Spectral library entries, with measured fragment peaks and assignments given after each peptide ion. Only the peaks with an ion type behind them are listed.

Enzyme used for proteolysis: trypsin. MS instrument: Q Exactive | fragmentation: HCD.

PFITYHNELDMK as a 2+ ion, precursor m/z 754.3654
104.053 11 imm M
110.072 16 imm H
120.081 24 imm F
129.102 25 y1-H2O
130.087 20 y1-NH3
136.076 34 imm Y
147.113 33 y1
187.144 9 int IT-CO
197.128 12 int IT-H2O
215.139 16 int IT
217.134 60 a2
245.129 100 b2
261.124 9 y2-NH3
265.121 26 int TY
278.153 52 y2
358.213 16 b3
393.181 10 y3
459.260 9 b4
506.265 9 y4
615.796 13 b10^2
632.310 16 y10^2
705.844 12 y11^2
749.356 20 y6
886.409 33 y7
1049.475 27 y8
1150.524 45 y9
1230.579 24 b10
1263.601 24 y10
Posterior probability: 99%

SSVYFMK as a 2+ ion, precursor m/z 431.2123
104.053 21 imm M
120.081 97 imm F
129.103 86 y1-H2O
130.087 56 y1-NH3
136.076 79 imm Y
147.077 74 a2
147.113 99 y1
159.113 42 int SV-CO
175.072 56 b2
187.108 11 int SV
235.144 14 int VY-CO
256.130 30 b3-H2O
263.139 26 int VY
278.153 77 y2
283.146 21 int YF-CO
311.139 34 int YF
410.209 24 int VYF
425.221 53 y3
588.284 100 y4
687.355 61 y5
774.391 23 y6
Posterior probability: 99%

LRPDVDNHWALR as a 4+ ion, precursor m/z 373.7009
110.072 88 imm H
159.092 33 imm W
175.119 57 y1
253.166 100 b2-NH3
270.192 39 b2
288.202 14 y2
341.694 31 y5^2
359.241 62 y3
398.718 15 y6^2
447.716 18 y7-NH3^2
456.229 25 y7^2
482.273 69 b4
545.321 92 y4
Posterior probability: 99%

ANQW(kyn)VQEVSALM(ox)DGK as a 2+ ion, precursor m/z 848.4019
101.071 68 imm Q
129.103 21 y1-H2O
147.113 9 y1
186.088 37 b2
204.136 17 y2
243.110 19 int NQ
297.123 45 b3-NH3
314.146 63 b3
319.139 22 int QW(kyn)
418.211 8 int QW(kyn)V
466.193 42 y4
487.199 11 b4-NH3
504.222 29 b4
532.249 8 int NQW(kyn)V
579.285 26 y5
585.280 8 b5-H2O
586.261 8 b5-NH3
603.292 24 b5
650.316 22 y6
673.355 19 y7-CH4SO
737.348 88 y7
746.861 9 y13-H2O^2
747.358 21 y13-NH3^2
772.422 10 y8-CH4SO
836.423 46 y8
965.469 54 y9
1029.528 39 y10-CH4SO
1075.501 8 y10-H2O
1076.493 63 y10-NH3
1093.522 100 y10
1128.585 26 y11-CH4SO
1192.585 54 y11
1382.658 33 y12
Posterior probability: 90%

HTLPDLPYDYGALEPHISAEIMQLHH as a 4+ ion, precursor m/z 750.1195
110.072 37 imm H
136.076 58 y3^3
156.077 28 y1
213.087 6 int PD
233.129 17 int PY-CO
235.119 18 int PH
239.114 19 b2
242.150 5 int QL
251.103 10 int YD-CO
251.150 5 int HI
261.124 7 int PY
275.125 12 y2-H2O
279.098 4 int YD
292.130 5 int YGA
293.135 12 y2
326.172 6 int LPD
336.119 5 int DYG
348.205 5 int PHI
352.199 18 b3
376.151 59 int PYD
387.711 8 b7^2
406.220 5 y3
407.159 5 int DYGA
546.267 11 b5-H2O
564.278 41 b5
658.334 8 y11^2
659.351 28 b6-H2O
665.319 8 y5
677.363 100 b6
701.314 6 int PDLPYD
706.859 36 y12^2
762.374 6 y13-H2O^2
771.378 7 y13^2
778.403 4 y6
827.924 7 y14^2
863.441 6 y15^2
863.943 7 y15^2+i
891.951 25 y16^2
892.453 30 y16^2+i
937.476 4 b8
973.485 14 y17^2
978.484 6 y8
1030.995 14 y18^2
1052.509 26 b9
1065.515 24 y9
1112.535 8 y19^2
1178.609 10 y10
1412.714 20 y12
Posterior probability: 99%